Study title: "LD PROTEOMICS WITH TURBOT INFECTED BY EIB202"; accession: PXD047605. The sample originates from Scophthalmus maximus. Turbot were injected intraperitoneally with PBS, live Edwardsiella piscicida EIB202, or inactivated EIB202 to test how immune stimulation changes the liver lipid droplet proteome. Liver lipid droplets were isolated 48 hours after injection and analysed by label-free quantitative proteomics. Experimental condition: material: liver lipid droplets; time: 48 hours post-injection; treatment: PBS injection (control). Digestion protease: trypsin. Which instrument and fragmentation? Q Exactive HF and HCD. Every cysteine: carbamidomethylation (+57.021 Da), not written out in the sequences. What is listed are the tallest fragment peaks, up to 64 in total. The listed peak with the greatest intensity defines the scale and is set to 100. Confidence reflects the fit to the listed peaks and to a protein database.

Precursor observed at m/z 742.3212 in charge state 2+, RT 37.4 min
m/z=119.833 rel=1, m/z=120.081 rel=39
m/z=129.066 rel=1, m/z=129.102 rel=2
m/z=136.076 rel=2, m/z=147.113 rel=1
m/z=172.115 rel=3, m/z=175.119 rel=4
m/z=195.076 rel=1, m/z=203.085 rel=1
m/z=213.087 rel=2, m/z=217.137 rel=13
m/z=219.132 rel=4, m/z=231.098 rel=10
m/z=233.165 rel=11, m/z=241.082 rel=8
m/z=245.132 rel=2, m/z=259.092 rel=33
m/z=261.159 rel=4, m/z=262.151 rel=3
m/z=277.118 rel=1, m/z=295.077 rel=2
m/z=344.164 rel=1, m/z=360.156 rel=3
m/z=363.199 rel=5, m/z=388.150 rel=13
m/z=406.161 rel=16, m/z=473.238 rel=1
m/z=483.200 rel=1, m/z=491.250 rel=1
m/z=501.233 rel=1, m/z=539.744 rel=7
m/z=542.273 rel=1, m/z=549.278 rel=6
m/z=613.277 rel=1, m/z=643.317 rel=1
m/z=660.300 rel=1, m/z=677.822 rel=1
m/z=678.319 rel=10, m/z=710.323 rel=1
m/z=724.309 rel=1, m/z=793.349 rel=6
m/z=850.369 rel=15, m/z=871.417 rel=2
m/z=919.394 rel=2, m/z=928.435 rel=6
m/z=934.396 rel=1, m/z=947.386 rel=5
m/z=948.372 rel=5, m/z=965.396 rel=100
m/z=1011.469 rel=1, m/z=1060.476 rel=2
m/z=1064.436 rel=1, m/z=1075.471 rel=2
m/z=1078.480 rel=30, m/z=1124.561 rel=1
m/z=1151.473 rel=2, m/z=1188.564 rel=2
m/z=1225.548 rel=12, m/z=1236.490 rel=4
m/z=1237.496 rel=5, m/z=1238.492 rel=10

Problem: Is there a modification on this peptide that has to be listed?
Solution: No.

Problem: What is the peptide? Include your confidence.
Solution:
1) EEFLDGDEWTSR (confidence 99%)

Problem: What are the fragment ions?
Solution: [(175.119, "y1"), (262.151, "y2"), (363.199, "y3"), (549.278, "y4"), (678.319, "y5"), (793.349, "y6"), (850.369, "y7"), (965.396, "y8"), (483.200, "y8++"), (1078.480, "y9"), (539.744, "y9++"), (1225.548, "y10"), (613.277, "y10++"), (259.092, "b2"), (406.161, "b3"), (947.386, "y8-H2O"), (948.372, "y8-NH3"), (1060.476, "y9-H2O"), (241.082, "b2-H2O"), (388.150, "b3-H2O"), (501.233, "b4-H2O"), (231.098, "a2"), (233.165, "internal-FL-CO"), (261.159, "internal-FL"), (277.118, "internal-EF"), (120.081, "imm(F)")]

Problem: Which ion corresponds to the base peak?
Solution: Identity of m/z 965.396: y8 - the last 8 residues (DGDEWTSR), charge 1+.